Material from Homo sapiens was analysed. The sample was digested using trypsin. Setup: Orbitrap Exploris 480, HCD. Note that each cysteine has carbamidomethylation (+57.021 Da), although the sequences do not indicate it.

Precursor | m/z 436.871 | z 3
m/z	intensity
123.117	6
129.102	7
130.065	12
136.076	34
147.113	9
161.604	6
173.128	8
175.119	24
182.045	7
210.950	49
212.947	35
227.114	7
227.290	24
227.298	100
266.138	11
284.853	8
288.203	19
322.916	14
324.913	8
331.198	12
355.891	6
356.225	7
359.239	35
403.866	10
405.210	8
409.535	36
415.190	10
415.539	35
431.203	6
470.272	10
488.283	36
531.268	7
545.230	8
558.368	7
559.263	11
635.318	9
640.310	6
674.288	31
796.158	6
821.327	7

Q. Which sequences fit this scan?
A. SREWDM[+15.9949]EALR 99%

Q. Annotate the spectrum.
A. y4 488.28, y3 359.24, p-CH4SO+++ 415.54, b5 674.29, y1 175.12, y2 288.20, b4 559.26, y4-H2O 470.27, y5 635.32, b2-NH3 227.11, b6 821.33, a4 531.27

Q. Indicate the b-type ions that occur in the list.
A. b4, b5 and b6.

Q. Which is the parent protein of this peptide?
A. Cytoskeleton-associated protein 4 (CKAP4, Q07065), residues 302 to 311.

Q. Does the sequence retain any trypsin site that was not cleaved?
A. The chain stayed uncut after R2, which makes 1.

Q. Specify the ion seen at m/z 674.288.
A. The ion b5 accounts for m/z 674.288: the first 5 residues (SREWD), charge 1+.